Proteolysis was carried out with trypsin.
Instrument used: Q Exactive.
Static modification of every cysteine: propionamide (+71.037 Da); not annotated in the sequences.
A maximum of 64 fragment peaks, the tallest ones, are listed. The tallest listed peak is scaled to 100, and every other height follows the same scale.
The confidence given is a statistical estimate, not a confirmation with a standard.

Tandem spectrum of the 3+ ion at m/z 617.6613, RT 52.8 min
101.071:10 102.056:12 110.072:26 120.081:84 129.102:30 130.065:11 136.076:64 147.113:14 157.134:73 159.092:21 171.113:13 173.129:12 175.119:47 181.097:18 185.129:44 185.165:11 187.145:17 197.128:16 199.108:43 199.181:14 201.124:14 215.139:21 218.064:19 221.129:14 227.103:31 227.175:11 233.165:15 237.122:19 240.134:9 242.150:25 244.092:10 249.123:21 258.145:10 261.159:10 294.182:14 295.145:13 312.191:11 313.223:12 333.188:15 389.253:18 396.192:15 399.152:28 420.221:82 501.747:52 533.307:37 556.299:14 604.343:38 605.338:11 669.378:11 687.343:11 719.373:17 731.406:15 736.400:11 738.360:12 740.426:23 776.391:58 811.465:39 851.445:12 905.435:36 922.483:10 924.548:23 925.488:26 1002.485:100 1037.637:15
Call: ALGVTFFLPEGDAISASR - confident, 99%
Mods: none
Formula: C84H131N21O26
Mass error: +2.5 ppm
Explained intensity: 62%
Neutral mass: 1849.962 Da
Order taken from the database: A1-L2, V4-F7, A16-S17
Matched peaks: immonium E (102.056); immonium F (120.081); a2 (157.134); int LG (171.113); int VT-CO (173.129); y1 (175.119); b2 (185.129); int PE-CO (199.108); int VT (201.124); int TF-CO (221.129); int PE (227.103); int FL-CO (233.165); int GVT-H2O (240.134); b3 (242.150); int GDA (244.092); int TF (249.123); int GVT (258.145); int FL (261.159); int FF (295.145); y3 (333.188); int TFF (396.192); int PEGD (399.152); y4 (420.221); y10 2+ (501.747); y5 (533.307); y6 (604.343); y7 (719.373); b7 (736.400); y8 (776.391); y9 (905.435); y10 (1002.485)